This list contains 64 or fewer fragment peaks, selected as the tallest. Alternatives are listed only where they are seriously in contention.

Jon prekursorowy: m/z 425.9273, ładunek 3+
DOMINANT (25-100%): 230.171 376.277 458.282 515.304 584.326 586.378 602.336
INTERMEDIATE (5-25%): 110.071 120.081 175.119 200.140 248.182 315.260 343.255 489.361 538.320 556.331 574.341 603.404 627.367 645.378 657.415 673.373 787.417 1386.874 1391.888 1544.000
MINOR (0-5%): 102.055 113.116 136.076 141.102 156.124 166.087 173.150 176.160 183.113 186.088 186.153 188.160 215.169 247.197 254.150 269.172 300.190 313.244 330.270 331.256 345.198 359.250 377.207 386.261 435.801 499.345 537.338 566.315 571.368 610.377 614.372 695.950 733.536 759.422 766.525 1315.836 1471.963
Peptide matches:
1) (+229.16)-IDGSANLK(+229.16) (99%)
Mods: a TMT 6/10/11-plex tag on the N-terminus and a TMT 6/10/11-plex tag on K8 | Chemical formula: C50[13C]8H100N12[15N]2O17 | Calculated monoisotopic mass: 1274.7600 Da | Matched intensity: 70% | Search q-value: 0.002 | Organism: Homo sapiens | Measured neutral mass: 1274.760 Da | Stretches of unproven order: none
Fragment ions:
- 376.277: y1
- 230.171: tag ion
- 602.336: b4
- 586.378: y3-NH3
- 458.282: b2
- 515.304: b3
- 584.326: b4-H2O
- 574.341: a4
- 489.361: y2
- 673.373: b5
- 343.255: b1
- 787.417: b6
- 645.378: a5
- 603.404: y3
- 315.260: a1
- 657.415: y4-NH3
- 759.422: a6
- 186.088: int(AN)
- 359.250: y1-NH3

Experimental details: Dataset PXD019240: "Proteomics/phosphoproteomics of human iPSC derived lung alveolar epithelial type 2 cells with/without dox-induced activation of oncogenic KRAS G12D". The sample under study is from Homo sapiens. Sample conditions: strain: iPSC line with NKX2-1 GFP and SFTPC tdTomato reporters; material: iPSC-derived alveolar epithelial type 2 cells; genotype: doxycycline-inducible KRAS G12D in AAVS1; extract: whole proteome; tmt mix: doxycycline vs vehicle. The protease here was trypsin. The peptides were measured on Q Exactive HF-X. Peaks come from MaxQuant's processed lists, in which most multiply charged fragments are given as 1+.